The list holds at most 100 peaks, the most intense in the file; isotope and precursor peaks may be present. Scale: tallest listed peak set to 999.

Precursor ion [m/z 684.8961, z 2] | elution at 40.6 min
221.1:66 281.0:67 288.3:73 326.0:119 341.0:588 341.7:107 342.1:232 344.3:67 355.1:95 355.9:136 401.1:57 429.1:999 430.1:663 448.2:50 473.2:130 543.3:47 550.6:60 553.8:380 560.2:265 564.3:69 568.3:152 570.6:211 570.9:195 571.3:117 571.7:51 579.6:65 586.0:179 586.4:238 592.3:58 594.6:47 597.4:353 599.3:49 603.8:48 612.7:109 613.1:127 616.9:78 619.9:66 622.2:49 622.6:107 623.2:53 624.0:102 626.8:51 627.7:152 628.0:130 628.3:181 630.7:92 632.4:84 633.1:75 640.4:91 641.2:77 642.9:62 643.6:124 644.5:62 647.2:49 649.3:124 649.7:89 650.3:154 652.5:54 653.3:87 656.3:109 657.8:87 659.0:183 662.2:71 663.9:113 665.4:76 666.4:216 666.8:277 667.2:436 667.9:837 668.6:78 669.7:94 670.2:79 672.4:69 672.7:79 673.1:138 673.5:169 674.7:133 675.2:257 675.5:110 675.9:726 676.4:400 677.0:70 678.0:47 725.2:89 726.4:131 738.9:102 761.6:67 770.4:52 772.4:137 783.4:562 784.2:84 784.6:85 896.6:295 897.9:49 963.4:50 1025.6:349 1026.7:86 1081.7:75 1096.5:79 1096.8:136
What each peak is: 288.3 y2, 597.4 y5, 726.4 y6, 783.4 y7, 896.6 y8, 1025.6 y9, 613.1 y11++, 344.3 b4, 473.2 b5, 772.4 b8, 1081.7 b11, 568.3 b6-H2O, 675.9 precursor-H2O++, 784.2 y7 isotope, 1026.7 y9 isotope
Sequence: GSKAELGEPVILR
Certainty: 0.99
Other contenders: none close
Molecular formula: C60H105N17O19; Calculated mass: 1367.7773 Da; Intensity explained: 21%; Bond coverage: 7 of 12; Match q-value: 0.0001; Neutral mass: 1367.778 Da

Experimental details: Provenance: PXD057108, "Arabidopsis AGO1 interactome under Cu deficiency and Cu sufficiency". Sampled organism(s): Arabidopsis thaliana. The sample: strain: Col-0; material: seedlings; time: 12 days growth; extract: Strep-Tactin affinity purification of TST-AGO1 complexes. Cleavage enzyme: trypsin. The instrument was Orbitrap Fusion, and the fragmentation method was CID. Low-resolution MS/MS; allow 0.5 m/z on fragment masses.